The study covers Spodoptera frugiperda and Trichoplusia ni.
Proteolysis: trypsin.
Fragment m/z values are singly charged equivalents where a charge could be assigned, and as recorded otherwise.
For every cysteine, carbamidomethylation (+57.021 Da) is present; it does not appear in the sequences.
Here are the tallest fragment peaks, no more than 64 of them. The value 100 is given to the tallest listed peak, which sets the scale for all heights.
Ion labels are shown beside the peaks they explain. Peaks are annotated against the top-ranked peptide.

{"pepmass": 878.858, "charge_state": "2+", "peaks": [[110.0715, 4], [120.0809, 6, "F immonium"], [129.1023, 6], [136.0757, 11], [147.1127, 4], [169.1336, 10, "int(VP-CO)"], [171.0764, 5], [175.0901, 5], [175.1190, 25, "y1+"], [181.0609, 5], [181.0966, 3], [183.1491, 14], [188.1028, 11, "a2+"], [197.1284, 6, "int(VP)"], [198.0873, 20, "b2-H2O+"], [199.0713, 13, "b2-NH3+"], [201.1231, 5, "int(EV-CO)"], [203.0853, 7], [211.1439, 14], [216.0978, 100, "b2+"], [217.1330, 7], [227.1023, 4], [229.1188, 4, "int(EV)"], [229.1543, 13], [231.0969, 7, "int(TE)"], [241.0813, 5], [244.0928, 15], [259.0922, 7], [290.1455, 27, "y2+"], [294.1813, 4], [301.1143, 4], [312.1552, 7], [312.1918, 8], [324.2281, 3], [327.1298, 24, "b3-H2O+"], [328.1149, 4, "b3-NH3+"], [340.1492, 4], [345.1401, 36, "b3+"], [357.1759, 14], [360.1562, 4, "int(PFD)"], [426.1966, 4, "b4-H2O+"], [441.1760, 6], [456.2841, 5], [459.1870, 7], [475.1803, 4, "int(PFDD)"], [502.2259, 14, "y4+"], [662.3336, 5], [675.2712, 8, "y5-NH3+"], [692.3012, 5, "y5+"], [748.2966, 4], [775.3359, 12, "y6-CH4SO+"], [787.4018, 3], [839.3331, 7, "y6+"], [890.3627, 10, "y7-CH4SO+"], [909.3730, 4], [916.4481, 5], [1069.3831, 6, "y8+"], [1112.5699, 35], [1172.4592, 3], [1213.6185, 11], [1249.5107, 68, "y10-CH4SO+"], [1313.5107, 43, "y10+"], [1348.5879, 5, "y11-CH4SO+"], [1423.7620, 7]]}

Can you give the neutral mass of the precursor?
Applying (m/z − 1.00728) × 2 yields 1755.701 Da.

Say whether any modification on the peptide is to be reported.
The answer is yes: oxidation on M9 and oxidation to kynurenine on W10.

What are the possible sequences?
NTEVPFDDM(+15.99)W(+3.99)PDDR
Est. probability: 0.90

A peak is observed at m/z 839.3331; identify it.
m/z: 839.3331 | Ion: y6+ | Description: the last 6 residues (MWPDDR), charge 1+

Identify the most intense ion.
That's b2+ at m/z 216.0978, in other words the first 2 residues (NT), charge 1+.

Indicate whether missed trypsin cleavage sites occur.
The peptide contains none.

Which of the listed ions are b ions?
b2 and b3.